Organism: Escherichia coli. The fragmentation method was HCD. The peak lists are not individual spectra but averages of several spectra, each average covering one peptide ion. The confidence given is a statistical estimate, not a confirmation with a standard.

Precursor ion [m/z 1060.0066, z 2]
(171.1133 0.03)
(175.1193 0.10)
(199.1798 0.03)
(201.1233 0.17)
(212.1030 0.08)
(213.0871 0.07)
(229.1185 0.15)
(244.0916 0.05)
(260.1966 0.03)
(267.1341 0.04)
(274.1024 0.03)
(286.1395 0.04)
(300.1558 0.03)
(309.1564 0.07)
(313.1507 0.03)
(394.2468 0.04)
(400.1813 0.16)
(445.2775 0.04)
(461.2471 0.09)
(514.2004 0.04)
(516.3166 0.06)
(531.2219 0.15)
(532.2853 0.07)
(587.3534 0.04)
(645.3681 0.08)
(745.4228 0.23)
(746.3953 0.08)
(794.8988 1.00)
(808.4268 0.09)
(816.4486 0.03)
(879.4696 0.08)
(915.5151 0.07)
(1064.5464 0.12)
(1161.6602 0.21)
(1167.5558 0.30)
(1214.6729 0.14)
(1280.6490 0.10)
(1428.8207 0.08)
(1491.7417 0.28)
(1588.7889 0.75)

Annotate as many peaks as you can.
171.1133: int(LG) | 175.1193: y1+ | 201.1233: a2+ | 212.1030: int(PN) | 229.1185: b2+ | 286.1395: b3+ | 309.1564: int(PPN) | 400.1813: b4+ | 461.2471: y4+ | 514.2004: b5-NH3+ | 531.2219: b5+ | 532.2853: y5+ | 645.3681: y6+ | 794.8988: y15++ | 808.4268: y7+ | 879.4696: y8+ | 1064.5464: y10+ | 1167.5558: y11+ | 1280.6490: y12+ | 1491.7417: y14+ | 1588.7889: y15+

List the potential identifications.
DLGNMPPNICNAAYLASQAR - firm